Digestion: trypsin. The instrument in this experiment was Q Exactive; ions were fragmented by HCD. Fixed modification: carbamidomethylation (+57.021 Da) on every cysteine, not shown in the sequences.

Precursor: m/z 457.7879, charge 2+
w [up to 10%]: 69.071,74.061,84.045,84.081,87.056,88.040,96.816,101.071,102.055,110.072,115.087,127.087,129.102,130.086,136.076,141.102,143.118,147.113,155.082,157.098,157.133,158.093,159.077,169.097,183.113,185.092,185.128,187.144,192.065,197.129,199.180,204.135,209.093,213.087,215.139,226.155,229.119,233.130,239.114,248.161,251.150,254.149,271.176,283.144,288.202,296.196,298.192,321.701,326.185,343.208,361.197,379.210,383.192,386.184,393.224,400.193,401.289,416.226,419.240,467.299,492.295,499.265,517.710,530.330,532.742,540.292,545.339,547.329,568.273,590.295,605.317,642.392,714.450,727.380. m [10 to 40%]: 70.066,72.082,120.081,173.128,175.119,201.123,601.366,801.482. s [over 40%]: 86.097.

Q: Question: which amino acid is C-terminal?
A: The residue is arginine (R).

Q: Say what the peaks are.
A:
- y1, 175.119
- y2, 288.202
- y3, 401.289
- y4, 530.330
- y5, 601.366
- y6, 714.450
- y7, 801.482
- b2, 201.123
- y1-NH3, 158.093
- y2-NH3, 271.176
- b2-H2O, 183.113
- b3-H2O, 296.196
- a2, 173.128
- int(IA-CO), 157.133
- int(IA), 185.128
- imm E-H2O, 84.045
- imm L/I, 86.097
- imm E, 102.055

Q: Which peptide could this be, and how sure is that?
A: ISIAELIR
Posterior probability: 99%

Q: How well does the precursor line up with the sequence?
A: Calculated m/z: 457.7871; error: +1.7 ppm.